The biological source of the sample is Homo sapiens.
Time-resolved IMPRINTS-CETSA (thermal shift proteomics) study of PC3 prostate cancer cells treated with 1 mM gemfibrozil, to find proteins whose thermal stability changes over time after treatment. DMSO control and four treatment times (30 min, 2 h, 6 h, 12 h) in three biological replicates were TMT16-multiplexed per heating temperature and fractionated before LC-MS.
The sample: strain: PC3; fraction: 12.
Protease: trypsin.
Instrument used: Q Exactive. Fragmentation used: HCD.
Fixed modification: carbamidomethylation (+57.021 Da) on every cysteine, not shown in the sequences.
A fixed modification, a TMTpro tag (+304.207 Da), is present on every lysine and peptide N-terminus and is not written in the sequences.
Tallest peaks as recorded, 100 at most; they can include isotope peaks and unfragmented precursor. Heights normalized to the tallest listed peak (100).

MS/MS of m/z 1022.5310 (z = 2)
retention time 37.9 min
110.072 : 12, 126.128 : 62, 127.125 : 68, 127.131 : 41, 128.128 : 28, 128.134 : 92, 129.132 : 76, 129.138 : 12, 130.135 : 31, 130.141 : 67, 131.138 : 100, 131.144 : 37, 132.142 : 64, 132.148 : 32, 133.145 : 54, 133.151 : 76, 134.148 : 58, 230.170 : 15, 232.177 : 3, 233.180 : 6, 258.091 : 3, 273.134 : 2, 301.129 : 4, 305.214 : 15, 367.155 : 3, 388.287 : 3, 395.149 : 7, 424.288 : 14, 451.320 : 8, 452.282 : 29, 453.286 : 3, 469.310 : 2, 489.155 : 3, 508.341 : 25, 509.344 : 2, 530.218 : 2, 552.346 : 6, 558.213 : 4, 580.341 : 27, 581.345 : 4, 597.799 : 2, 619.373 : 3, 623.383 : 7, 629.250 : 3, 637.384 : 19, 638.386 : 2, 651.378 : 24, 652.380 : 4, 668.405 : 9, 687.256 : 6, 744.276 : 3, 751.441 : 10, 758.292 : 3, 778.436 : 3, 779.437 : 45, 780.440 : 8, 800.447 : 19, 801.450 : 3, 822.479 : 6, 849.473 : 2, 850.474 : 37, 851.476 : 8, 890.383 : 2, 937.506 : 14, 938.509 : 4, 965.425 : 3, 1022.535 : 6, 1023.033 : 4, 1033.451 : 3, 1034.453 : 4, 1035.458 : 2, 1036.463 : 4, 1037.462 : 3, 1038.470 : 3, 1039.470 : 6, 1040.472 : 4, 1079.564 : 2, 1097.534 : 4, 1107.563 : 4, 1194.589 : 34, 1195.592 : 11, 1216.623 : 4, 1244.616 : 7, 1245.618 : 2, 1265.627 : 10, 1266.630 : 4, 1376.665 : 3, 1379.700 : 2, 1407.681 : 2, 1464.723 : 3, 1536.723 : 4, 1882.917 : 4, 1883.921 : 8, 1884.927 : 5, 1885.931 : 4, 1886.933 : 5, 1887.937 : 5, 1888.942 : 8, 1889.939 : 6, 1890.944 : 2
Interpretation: FQAQAPCHYEGK
ID confidence: 99%
Theoretical neutral mass: 2043.0493 Da; Mass error: -0.9 ppm; Matched intensity: 91%; Cleavages seen: 11 of 11; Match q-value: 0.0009; Residues whose order the peaks leave open: none
What each peak is:
tag reporter	131.138
tag reporter	128.134
tag reporter	133.151
tag reporter	129.132
tag reporter	127.125
tag reporter	130.141
tag reporter	132.142
tag reporter	126.128
tag reporter	134.148
tag reporter	133.145
b4	779.437
tag reporter	127.131
b5	850.474
tag reporter	131.144
y7	1194.589
tag reporter	132.148
tag reporter	130.135
b1	452.282
tag reporter	128.128
b2	580.341
y2	508.341
b3	651.378
y3	637.384
y4	800.447
tag ion	305.214
a1	424.288
y5	937.506
Imm-H	110.072
tag reporter	129.138
y7 13C	1195.592
y8	1265.627
a4	751.441
b4 13C	780.440
y1	451.320
b5 13C	851.476
b8	1244.616
int(PCH)	395.149
a3	623.383
parent^2+	1022.535
a2	552.346
a5	822.479
int(PCHYE)	687.256
b7	1107.563
b3 13C	652.380
b2 13C	581.345
b10	1536.723
y6	1097.534
parent^2+ 13C	1023.033
int(PCHY)	558.213
a8	1216.623
y5 13C	938.509
int(HY)	301.129
y8 13C	1266.630
int(PC)	258.091
y10	1464.723
y4 13C	801.450
b1 13C	453.286
y3-H2O	619.373
y9-NH3	1376.665
int(PCHYEG)	744.276
b9	1407.681
a7	1079.564
y2 13C	509.344
y3 13C	638.386
y7^2+	597.799
int(HY-CO)	273.134
b8 13C	1245.618